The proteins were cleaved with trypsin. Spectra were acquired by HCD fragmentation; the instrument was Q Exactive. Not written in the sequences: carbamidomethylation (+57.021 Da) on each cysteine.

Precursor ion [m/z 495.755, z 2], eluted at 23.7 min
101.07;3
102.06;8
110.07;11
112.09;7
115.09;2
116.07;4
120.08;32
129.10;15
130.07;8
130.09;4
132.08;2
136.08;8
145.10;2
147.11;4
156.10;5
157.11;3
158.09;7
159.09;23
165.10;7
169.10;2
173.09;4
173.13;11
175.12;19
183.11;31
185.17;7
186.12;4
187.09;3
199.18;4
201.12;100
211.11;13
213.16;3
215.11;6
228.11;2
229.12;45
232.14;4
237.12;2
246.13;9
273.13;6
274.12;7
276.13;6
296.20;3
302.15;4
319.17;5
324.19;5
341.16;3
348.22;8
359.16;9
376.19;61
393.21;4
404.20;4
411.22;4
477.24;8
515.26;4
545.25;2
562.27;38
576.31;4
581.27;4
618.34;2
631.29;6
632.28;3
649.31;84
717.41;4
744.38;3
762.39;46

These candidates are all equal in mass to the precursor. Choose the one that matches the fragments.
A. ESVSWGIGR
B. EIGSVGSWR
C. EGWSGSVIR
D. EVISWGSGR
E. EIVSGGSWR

EVISWGSGR, candidate D.

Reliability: 99%
Peak labels:
m/z 175.12: y1
m/z 232.14: y2
m/z 319.17: y3
m/z 376.19: y4
m/z 562.27: y5
m/z 649.31: y6
m/z 762.39: y7
m/z 229.12: b2
m/z 157.11: y1-H2O
m/z 158.09: y1-NH3
m/z 215.11: y2-NH3
m/z 302.15: y3-NH3
m/z 359.16: y4-NH3
m/z 545.25: y5-NH3
m/z 273.13: y5-NH3 2+
m/z 631.29: y6-H2O
m/z 632.28: y6-NH3
m/z 744.38: y7-H2O
m/z 211.11: b2-H2O
m/z 324.19: b3-H2O
m/z 411.22: b4-H2O
m/z 102.06: a1
m/z 201.12: a2
m/z 185.17: VI-CO internal
m/z 213.16: VI internal
m/z 246.13: SW-CO internal
m/z 274.12: SW internal
m/z 112.09: immonium R-NH3
m/z 159.09: immonium W